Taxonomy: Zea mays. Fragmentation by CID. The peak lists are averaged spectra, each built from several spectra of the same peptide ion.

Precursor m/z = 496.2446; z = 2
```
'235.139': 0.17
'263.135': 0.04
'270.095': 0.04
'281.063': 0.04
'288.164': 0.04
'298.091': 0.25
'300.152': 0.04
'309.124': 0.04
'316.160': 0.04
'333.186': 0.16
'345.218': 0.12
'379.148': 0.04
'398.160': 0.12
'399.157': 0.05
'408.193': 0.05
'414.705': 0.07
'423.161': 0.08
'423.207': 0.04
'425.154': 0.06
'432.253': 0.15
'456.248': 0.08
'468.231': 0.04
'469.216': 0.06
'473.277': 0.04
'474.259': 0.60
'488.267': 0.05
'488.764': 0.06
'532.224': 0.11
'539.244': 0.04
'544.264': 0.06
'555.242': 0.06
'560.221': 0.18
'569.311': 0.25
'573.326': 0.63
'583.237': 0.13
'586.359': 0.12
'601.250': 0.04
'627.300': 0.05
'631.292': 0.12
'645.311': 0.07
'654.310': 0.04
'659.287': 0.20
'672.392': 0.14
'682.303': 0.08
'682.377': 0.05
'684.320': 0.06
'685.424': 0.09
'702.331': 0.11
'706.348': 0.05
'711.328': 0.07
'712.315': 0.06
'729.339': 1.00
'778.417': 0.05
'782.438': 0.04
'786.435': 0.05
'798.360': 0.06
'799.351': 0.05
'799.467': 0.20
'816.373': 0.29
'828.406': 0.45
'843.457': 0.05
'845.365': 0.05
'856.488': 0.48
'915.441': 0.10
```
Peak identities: 729.339 (y5); 828.406 (y6); 569.311 (y4); 659.287 (b5); 560.221 (b4); 235.139 (a2); 333.186 (y2); 432.253 (y3); 583.237 (int C[+57.0215]HVW); 631.292 (a5); 532.224 (a4); 423.161 (b3); 414.705 (y6 2+); 712.315 (y5-NH3); 845.365 (b6); 263.135 (b2); 316.160 (y2-NH3); 423.207 (int HVW)
Leading candidate: YVC[+57.0215]HVWK
ID confidence: confident, 99%
Mods: carbamidomethylation on C3
Molecular formula: C47H66N12O10S
Source protein: DIMBOA UDP-glucosyltransferase BX8 (Bx8, Q8W2B7)
Protein positions: 388-394